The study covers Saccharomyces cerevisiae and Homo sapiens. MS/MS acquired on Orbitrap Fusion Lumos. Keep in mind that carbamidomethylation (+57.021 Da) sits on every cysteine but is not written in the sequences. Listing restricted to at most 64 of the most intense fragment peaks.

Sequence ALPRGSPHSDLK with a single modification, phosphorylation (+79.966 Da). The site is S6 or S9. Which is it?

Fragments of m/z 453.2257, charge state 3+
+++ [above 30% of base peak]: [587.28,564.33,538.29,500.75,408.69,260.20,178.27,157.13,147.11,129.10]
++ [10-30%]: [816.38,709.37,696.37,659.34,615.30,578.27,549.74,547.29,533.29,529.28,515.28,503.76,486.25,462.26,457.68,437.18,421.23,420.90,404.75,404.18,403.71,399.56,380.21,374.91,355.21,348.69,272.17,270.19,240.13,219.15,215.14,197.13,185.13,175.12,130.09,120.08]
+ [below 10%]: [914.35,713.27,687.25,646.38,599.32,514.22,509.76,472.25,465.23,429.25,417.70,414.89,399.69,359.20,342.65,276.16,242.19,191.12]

Position of the modification: S6. Written out: ALPRGS(+79.97)PHSDLK. There is a fit between y6++ at 348.69, y4 at 462.26 and y6 at 696.37 and S6, and none between y6++ at 348.69, y4 at 462.26 and y6 at 696.37 and S9.

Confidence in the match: 0.99
Peak annotations:
129.10 → y1-H2O
130.09 → y1-NH3
147.11 → y1
157.13 → a2
185.13 → b2
242.19 → y2-H2O
260.20 → y2
348.69 → y6++
437.18 → int. PHSD
462.26 → y4
500.75 → b10-H3PO4++
538.29 → y10-H3PO4++
549.74 → b10++
564.33 → b6-H3PO4
578.27 → y10-H2O++
587.28 → y10++
599.32 → y5
696.37 → y6